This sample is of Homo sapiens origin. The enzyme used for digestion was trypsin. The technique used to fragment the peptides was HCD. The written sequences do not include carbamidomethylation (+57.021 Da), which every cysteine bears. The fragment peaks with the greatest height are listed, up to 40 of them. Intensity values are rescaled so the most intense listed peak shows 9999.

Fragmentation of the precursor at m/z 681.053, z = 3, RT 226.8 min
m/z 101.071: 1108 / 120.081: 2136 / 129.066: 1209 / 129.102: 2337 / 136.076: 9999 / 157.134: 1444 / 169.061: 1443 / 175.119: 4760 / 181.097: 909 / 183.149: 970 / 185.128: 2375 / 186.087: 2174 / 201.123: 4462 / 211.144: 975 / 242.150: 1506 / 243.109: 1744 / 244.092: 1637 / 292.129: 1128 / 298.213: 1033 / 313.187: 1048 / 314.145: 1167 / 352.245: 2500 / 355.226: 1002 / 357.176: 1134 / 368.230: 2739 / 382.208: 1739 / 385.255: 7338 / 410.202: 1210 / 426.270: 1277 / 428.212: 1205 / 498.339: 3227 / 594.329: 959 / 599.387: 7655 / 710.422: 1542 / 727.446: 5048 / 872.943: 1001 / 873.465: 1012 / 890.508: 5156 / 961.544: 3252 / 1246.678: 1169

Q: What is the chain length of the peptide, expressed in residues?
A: It has 20 residues.

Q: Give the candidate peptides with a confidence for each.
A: GQGAILALAGDLAYQTLPLR (almost certain)

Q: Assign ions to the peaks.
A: 101.071 immonium Q, 129.066 int. GA, 136.076 immonium Y, 157.134 int. AI-CO, 169.061 b2-NH3, 175.119 y1, 183.149 int. LP-CO, 185.128 int. AI, 186.087 b2, 211.144 int. LP, 242.150 int. GAI, 243.109 b3, 244.092 int. AGD, 292.129 int. YQ, 298.213 int. AIL, 313.187 int. ALAG, 314.145 b4, 357.176 int. LAGD, 368.230 y3-NH3, 385.255 y3, 410.202 b5-NH3, 498.339 y4, 594.329 b7-NH3, 599.387 y5, 710.422 y6-NH3, 727.446 y6, 890.508 y7, 961.544 y8, 1246.678 y11